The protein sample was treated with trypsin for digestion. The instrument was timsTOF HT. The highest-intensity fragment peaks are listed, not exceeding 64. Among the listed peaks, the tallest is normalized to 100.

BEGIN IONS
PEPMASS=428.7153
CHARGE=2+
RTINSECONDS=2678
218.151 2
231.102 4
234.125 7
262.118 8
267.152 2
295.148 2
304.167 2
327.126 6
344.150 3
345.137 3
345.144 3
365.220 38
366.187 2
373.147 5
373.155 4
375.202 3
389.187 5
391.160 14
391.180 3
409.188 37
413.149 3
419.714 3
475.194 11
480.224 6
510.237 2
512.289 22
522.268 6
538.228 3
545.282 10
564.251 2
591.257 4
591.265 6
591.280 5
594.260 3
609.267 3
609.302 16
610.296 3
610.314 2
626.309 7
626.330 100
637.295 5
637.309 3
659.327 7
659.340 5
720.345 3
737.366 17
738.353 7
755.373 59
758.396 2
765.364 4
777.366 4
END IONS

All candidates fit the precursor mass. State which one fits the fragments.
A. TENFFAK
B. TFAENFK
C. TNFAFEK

A, peptide TENFFAK.

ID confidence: firm, 98%
Marked peaks: 218.151 -> y2 | 231.102 -> b2 | 234.125 -> internal NF-CO | 262.118 -> internal NF | 327.126 -> b3-H2O | 345.144 -> b3 | 365.220 -> y3 | 373.155 -> internal ENF-H2O | 391.160 -> internal ENF | 409.188 -> internal NFF | 419.714 -> prec-H2O^2+ | 480.224 -> internal NFFA | 512.289 -> y4 | 538.228 -> internal ENFF | 609.302 -> y5-NH3 | 626.330 -> y5 | 737.366 -> y6-H2O | 738.353 -> y6-NH3 | 755.373 -> y6